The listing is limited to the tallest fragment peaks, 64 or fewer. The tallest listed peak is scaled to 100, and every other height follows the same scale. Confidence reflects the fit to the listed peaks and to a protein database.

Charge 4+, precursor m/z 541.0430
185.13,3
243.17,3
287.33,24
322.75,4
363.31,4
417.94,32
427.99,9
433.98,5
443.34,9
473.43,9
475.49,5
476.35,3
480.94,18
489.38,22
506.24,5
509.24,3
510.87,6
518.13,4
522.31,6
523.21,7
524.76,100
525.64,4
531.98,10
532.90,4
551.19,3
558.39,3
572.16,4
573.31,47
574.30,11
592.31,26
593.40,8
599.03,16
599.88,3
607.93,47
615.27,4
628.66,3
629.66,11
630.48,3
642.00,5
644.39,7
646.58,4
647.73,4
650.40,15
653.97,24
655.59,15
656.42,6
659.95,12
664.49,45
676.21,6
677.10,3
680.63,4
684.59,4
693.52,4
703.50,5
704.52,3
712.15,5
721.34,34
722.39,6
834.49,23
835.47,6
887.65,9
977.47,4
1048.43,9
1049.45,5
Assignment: ALDANTSKELNGILEGFLQK
Match probability: 90%
Modified residues: none; Chemical formula: C95H157N25O32; Error: +0.1 ppm; Share of listed intensity explained: 38%; Neutral mass: 2160.143 Da; Order not shown by the fragments: A1-L2, D3-L10, N11-G12, G16-F17, L18-K20
Peaks accounted for:
592.31,y5
721.34,y6
834.49,y7
417.94,y7++
659.95,y18+++
185.13,b2
522.31,b10++
607.93,b12++
664.49,b13++
887.65,b17++
599.03,b12-H2O++
655.59,b13-H2O++
593.40,y5 isotope
722.39,y6 isotope
835.47,y7 isotope

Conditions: Sample origin: Magallana gigas. Sample details: material: gill mitochondria; extract: phosphoprotein-enriched mitochondrial proteins. Proteins were subjected to digestion with trypsin. Fragment m/z values are accurate only to about 0.5.